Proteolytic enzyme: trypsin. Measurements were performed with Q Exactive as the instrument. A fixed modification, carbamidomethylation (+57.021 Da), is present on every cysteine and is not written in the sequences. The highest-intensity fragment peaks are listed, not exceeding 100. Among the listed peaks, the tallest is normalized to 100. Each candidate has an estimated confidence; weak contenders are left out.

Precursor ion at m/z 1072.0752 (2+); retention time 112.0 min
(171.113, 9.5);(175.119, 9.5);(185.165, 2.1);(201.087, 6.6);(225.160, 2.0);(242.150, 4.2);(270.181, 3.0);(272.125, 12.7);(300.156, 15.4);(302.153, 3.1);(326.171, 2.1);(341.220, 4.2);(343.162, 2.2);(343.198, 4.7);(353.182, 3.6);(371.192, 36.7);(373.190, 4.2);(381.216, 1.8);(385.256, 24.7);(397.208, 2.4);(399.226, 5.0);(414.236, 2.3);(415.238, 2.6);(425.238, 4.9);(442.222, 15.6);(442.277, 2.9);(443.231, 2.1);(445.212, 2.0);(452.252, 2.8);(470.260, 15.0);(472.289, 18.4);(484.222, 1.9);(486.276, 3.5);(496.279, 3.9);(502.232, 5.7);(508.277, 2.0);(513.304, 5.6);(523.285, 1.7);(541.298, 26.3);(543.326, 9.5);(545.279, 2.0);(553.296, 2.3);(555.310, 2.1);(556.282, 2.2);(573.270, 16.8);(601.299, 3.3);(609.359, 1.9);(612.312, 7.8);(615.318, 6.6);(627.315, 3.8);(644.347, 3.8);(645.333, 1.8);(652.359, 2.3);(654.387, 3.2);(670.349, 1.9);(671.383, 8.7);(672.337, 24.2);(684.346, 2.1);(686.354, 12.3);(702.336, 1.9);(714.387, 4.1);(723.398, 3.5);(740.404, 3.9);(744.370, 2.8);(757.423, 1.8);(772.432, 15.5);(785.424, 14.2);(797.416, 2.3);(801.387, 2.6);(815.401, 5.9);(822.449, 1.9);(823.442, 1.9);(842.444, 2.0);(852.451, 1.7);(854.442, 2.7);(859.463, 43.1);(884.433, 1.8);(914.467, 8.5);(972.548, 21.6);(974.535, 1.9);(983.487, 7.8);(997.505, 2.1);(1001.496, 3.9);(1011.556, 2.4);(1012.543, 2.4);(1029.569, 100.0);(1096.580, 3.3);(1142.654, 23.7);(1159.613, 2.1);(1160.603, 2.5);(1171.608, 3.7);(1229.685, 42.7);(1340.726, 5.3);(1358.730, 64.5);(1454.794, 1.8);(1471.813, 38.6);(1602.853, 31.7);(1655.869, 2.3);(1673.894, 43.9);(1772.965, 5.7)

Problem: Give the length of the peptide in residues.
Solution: Its length is 21 residues.

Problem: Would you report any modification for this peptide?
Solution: No modifications to list.

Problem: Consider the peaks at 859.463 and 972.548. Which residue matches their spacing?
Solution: The spacing of 113.085 matches leucine or isoleucine (L/I), whose residue mass is 113.084.

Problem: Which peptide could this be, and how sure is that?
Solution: VAESVAMIEALGLSTQASPIR - 85%; alternatively VAEVSAMIEALGLSTQASPIR - 15%
The order of two neighbouring residues is in doubt.

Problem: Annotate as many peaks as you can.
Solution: 171.11 b2, 175.12 y1, 242.15 int ALG, 300.16 b3, 302.15 int VAM, 371.19 int EALG, 385.26 y3, 415.24 int VAMI, 445.21 int AMIE, 472.29 y4, 543.33 y5, 671.38 y6, 772.43 y7, 785.42 y15-NH3^2, 842.44 y8-NH3, 859.46 y8, 972.55 y9, 983.49 b10-H2O, 1001.50 b10, 1011.56 y10-H2O, 1012.54 y10-NH3, 1029.57 y10, 1096.58 b11-H2O, 1142.65 y11, 1171.61 b12

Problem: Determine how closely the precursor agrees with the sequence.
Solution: Calc. m/z 1072.0750, error +0.2 ppm.

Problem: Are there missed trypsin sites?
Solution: Zero missed sites.

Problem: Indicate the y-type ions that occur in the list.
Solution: y1, y3, y4, y5, y6, y7, y8, y9, y10 and y11.